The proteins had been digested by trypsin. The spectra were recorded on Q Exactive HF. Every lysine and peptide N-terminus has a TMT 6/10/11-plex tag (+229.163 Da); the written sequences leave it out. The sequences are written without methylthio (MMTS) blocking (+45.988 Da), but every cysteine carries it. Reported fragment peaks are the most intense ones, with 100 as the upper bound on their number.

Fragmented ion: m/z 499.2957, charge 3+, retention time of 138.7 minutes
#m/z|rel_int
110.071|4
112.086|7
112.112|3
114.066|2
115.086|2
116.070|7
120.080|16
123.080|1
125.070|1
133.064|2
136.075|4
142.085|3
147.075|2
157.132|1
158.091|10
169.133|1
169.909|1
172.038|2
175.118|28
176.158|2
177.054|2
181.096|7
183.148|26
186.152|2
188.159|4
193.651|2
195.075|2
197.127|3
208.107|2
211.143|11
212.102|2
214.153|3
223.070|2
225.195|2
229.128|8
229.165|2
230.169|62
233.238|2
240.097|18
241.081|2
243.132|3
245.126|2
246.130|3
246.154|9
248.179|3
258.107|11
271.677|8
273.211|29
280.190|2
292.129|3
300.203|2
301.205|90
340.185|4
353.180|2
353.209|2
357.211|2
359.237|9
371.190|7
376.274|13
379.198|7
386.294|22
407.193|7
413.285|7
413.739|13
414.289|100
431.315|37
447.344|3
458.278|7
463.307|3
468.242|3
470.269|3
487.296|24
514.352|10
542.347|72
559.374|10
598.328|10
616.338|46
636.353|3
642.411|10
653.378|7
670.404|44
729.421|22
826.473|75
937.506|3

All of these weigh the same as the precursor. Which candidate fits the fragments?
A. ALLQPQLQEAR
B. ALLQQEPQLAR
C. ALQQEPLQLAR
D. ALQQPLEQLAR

D fits best.

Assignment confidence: 99%
Peak annotations: 175.118 (y1), 246.154 (y2), 359.237 (y3), 487.296 (y4), 616.338 (y5), 729.421 (y6), 826.473 (y7), 413.739 (y7^2+), 301.205 (b1), 414.289 (b2), 542.347 (b3), 670.404 (b4), 158.091 (y1-NH3), 229.128 (y2-NH3), 470.269 (y4-NH3), 598.328 (y5-H2O), 937.506 (y8-NH3), 653.378 (b4-NH3), 273.211 (a1), 386.294 (a2), 514.352 (a3), 642.411 (a4), 183.148 (int. PL-CO), 211.143 (int. PL), 240.097 (int. EQ-H2O), 243.132 (int. LE), 258.107 (int. EQ), 340.185 (int. PLE), 353.180 (int. LEQ-H2O), 371.190 (int. LEQ), 468.242 (int. QPLE), 112.086 (imm(R-NH3)), 230.169 (tag ion)